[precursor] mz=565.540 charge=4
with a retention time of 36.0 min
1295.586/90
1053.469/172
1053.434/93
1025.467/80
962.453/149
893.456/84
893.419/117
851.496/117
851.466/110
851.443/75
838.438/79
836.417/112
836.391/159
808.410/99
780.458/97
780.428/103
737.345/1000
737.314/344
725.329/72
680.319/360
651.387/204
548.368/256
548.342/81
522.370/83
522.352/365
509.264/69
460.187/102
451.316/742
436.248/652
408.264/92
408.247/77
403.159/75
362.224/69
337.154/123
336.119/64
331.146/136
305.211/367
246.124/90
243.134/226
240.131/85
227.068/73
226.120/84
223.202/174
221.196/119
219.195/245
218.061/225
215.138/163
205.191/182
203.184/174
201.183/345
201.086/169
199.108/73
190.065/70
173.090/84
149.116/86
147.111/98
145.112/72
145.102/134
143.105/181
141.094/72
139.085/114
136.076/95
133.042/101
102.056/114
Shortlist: {"(itraq8)-MEDGVGC(cam)LEIAEEAK(itraq8)": "high, 99%"}
Modifications: an iTRAQ 8-plex tag on the N-terminus, carbamidomethylation on C7 and an iTRAQ 8-plex tag on K15
Intensity explained: 47%
Protein: Myosin-9 (MYH9, A0ABI7YXZ1)
Location: 1394-1408
Species: Felis catus
Order not fixed by the main ion series: E2-D3, L8-E9
Peaks accounted for: y1 451.316, y2 522.352, y3 651.387, y4 780.428, y5 851.466, b1 436.248, b3 680.319, b4 737.345, b5 836.417, b6 893.419, b7 1053.469, b9 1295.586, a1 408.264, a5 808.410, a7 1025.467, C(cam)LE internal 403.159, GC(cam)LE internal 460.187, imm E 102.056, imm C(cam) 133.042, whole tag 305.211

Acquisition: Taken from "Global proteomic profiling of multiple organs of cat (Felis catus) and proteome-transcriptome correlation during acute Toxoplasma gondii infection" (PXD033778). Organism of origin: Felis catus. The protease used was trypsin. Source instrument: TripleTOF 5600.